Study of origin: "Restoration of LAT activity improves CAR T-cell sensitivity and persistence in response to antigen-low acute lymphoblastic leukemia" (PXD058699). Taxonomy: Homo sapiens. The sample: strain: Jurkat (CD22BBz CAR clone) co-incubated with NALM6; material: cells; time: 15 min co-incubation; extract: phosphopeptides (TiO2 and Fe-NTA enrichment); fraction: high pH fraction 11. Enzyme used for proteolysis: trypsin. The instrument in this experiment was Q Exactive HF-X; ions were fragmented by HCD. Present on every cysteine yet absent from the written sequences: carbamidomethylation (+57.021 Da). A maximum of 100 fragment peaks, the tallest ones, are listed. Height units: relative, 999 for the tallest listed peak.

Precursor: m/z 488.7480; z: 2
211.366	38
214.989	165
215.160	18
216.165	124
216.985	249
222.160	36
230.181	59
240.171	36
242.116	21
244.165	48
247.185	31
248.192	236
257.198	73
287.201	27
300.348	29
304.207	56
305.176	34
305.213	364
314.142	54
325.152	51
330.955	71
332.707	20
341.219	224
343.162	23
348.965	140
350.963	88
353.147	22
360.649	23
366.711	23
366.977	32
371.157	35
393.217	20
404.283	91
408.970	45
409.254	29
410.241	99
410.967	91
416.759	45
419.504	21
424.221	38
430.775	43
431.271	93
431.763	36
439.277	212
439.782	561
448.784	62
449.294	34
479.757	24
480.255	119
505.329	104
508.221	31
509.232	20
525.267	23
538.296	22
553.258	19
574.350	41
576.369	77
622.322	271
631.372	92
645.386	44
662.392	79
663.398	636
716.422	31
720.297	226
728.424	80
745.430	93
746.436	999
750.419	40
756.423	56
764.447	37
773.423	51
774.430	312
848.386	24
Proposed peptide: KKPDS[Phospho]PPK - 99%
Modified residues: phosphorylation on S5
Formula: C40H70N11O15P
Mass error: +2.5 ppm
Precursor neutral mass: 975.481 Da
Fragment assignments: y2 244.165 | y3 341.219 | y4 508.221 | y6 720.297 | y6²⁺ 360.649 | y7 848.386 | b2 257.198 | y4-H3PO4 410.241 | y5-H3PO4 525.267 | y6-H3PO4 622.322 | y7-H3PO4 750.419 | b2-NH3 240.171 | b5-H3PO4 538.296 | b7-H3PO4²⁺ 366.711